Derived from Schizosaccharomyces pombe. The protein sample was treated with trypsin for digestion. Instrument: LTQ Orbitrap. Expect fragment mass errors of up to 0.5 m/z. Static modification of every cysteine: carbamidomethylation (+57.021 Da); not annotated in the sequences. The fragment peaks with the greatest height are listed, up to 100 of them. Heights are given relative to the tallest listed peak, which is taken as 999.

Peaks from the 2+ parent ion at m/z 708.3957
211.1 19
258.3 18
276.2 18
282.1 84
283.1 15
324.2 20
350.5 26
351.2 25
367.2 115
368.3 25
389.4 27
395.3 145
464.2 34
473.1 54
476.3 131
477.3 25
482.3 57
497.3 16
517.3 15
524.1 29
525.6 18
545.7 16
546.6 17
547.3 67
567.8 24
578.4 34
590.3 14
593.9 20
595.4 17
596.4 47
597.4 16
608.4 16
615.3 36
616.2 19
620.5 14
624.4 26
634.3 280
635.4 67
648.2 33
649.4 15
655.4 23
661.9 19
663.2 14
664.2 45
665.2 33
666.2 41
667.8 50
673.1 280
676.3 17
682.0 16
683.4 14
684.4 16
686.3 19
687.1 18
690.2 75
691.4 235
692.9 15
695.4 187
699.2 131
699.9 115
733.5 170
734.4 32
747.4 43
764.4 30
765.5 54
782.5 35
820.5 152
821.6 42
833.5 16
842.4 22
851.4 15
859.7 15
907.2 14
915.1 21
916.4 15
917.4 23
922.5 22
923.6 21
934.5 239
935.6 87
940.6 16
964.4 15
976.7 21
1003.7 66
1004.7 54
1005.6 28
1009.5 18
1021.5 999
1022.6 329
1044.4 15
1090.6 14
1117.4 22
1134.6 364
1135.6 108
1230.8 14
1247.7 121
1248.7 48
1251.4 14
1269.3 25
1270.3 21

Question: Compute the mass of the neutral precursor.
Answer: 1414.777 Da; that is (m/z − 1.00728) times 2.

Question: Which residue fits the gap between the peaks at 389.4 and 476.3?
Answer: The gap amounts to 86.9; the matching residue is serine (S) at residue mass 87.0.

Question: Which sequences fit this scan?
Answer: APLISNSVSASLEK (0.99)

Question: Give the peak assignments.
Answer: 1021.5 y10, 1134.6 y11, 1022.6 y10 isotope, 673.1 y13++, 634.3 y6, 934.5 y9, 733.5 y7, 820.5 y8, 395.3 b4, 476.3 y4, 699.2 p-H2O++, 1247.7 y12, 367.2 a4 or y7++, 1135.6 y11 isotope, 935.6 y9 isotope, 282.1 b3, 547.3 y5, 635.4 y6 isotope, 482.3 b5, 765.5 b8-NH3, 1248.7 y12 isotope, 596.4 b6, 821.6 y8 isotope, 782.5 b8, 578.4 b6-H2O, 734.4 y7 isotope, 764.4 b8-H2O, 389.4 y3, 624.4 y12++, 477.3 y4 isotope, 567.8 y11++, 655.4 a7, 917.4 y9-NH3, 922.5 b10-H2O, 597.4 b6 isotope

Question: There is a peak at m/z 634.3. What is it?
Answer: At m/z 634.3: y6, corresponding to the last 6 residues (SASLEK), charge 1+.

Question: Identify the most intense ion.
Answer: m/z 1021.5 is assigned as y10, that is, the last 10 residues (SNSVSASLEK), charge 1+.

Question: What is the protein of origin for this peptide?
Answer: General negative regulator of transcription subunit 1 (not1, P87112), residues 1880 to 1893.